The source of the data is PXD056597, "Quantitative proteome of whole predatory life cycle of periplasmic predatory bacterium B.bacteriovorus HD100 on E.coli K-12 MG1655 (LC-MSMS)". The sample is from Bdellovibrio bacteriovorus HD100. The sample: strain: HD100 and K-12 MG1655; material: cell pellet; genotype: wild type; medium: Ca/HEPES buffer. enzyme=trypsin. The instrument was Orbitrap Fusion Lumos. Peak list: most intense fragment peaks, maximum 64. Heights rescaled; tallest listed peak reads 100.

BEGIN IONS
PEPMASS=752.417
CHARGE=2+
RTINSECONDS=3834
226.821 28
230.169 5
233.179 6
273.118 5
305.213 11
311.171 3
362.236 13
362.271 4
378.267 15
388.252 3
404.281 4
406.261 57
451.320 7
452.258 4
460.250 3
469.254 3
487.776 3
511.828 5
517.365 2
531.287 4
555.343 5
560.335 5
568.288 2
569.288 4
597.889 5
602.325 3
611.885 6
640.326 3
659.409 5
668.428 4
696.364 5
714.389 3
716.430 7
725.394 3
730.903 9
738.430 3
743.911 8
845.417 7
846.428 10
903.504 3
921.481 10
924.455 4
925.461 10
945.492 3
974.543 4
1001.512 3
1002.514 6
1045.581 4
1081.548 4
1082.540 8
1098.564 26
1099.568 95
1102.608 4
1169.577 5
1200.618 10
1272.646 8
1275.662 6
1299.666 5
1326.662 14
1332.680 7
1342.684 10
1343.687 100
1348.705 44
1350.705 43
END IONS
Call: (tmtpro)-TPGVGWAAGIDR, firm, 99%
Mods: a TMTpro tag on the N-terminus
Elemental formula: C61[13C]7H107N17[15N]2O19
Protein: Histidine--tRNA ligase (hisS, P60913)
Order not fixed by the main ion series: G9-R12
Ion assignments:
* 460.250 = y4
* 531.287 = y5
* 602.325 = y6
* 845.417 = y8
* 1001.512 = y10
* 1098.564 = y11
* 406.261 = b1
* 560.335 = b3
* 659.409 = b4
* 716.430 = b5
* 273.118 = y2-NH3
* 1081.548 = y11-NH3
* 378.267 = a1
* 743.911 = parent-NH3(2+)
* 311.171 = internal-PGVG
* 568.288 = internal-PGVGWA
* 305.213 = cleaved tag